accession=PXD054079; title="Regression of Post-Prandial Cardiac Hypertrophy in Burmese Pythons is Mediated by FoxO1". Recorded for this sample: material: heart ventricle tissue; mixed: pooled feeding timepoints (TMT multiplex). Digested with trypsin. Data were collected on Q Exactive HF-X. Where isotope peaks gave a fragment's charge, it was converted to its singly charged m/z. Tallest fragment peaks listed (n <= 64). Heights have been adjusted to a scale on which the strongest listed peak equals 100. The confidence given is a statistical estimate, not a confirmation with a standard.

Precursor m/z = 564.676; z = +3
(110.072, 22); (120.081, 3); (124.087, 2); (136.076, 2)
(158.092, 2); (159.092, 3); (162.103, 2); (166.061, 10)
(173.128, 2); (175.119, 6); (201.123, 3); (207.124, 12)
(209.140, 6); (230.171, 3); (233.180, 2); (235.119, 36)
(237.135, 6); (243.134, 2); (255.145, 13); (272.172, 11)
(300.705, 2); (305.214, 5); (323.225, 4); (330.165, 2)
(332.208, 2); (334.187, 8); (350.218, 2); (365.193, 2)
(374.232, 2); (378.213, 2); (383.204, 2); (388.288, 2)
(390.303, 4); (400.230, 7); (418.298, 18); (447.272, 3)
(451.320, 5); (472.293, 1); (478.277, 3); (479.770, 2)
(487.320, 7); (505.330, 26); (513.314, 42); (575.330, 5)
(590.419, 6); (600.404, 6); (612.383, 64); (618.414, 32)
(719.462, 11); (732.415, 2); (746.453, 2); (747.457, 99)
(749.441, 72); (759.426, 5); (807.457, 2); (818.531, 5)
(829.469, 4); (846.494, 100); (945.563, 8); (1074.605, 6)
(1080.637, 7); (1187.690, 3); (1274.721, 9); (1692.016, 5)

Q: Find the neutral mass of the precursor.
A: The value is 1691.006 Da, the product of (m/z − 1.00728) and 3.

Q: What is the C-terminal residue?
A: Arginine [R].

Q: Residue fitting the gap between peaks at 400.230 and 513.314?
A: Difference 113.084, in line with leucine or isoleucine (L/I) (residue mass 113.084).

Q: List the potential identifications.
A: [TMTpro]-LSLEVPHVIQPR (prob. 99%)

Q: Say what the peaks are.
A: 110.072 (immonium H), 158.092 (y1-17), 173.128 (internal SL-28), 175.119 (y1), 201.123 (internal SL), 207.124 (internal PH-28), 209.140 (internal HV-28), 235.119 (internal PH), 237.135 (internal HV), 243.134 (internal LE), 255.145 (y2-17), 272.172 (y2), 305.214 (intact tag), 330.165 (internal SLE), 334.187 (internal VPH), 350.218 (internal HVI), 383.204 (y3-17), 390.303 (a1), 400.230 (y3), 418.298 (b1), 447.272 (internal PHVI), 478.277 (internal HVIQ), 487.320 (b2-18), 505.330 (b2), 513.314 (y4), 575.330 (internal PHVIQ), 590.419 (a3), 600.404 (b3-18), 612.383 (y5), 618.414 (b3), 719.462 (a4), 732.415 (y6-17), 747.457 (b4), 749.441 (y6), 829.469 (y7-17), 846.494 (y7), 945.563 (y8), 1074.605 (y9), 1080.637 (b7), 1187.690 (y10), 1274.721 (y11), 1692.016 (parent)

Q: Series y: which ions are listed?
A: y1, y2, y3, y4, y5, y6, y7, y8, y9, y10 and y11.

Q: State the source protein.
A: Xin actin-binding repeat-containing protein 1-like (LOC103065898, A0A9F5MTW9), residues 2278 to 2289.